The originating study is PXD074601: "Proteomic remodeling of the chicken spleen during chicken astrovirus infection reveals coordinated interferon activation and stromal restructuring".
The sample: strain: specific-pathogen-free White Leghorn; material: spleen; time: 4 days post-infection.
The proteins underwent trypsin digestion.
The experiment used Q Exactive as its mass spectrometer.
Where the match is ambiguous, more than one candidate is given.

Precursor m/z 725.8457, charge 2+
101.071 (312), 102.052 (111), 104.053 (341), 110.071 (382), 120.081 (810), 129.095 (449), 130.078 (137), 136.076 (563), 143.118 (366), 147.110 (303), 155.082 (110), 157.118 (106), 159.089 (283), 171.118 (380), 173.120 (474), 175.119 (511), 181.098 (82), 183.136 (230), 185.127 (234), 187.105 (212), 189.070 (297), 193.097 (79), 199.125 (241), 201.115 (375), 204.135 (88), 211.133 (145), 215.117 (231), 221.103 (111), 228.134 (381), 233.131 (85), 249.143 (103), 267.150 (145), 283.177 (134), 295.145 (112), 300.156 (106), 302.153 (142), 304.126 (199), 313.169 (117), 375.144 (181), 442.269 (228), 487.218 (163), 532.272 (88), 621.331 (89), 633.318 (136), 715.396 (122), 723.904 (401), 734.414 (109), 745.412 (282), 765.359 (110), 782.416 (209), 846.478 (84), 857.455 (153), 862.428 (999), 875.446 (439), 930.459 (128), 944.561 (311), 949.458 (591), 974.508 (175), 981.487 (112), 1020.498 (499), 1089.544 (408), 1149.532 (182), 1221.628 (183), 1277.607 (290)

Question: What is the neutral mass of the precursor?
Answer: From (m/z − 1.00728) × 2 we get 1449.677 Da.

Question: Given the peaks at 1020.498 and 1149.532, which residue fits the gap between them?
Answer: The residue matching the gap of 129.034 is glutamate (E), residue mass 129.043.

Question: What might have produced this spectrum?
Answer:
#1 MGLEASPGSLC[Methylthio]AIR, probability 99%

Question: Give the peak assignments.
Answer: 104.05 is immonium M; 175.12 is y1; 189.07 is b2; 300.16 is internal-GLE; 302.15 is b3; 862.43 is y8; 949.46 is y9; 1020.50 is y10; 1149.53 is y11
Likely also present: VAGMDVELTVEER (2+), giving 228.13 is b3; 532.27 is y4; 633.32 is y5; 875.45 is y7; 1089.54 is y9; 1277.61 is y11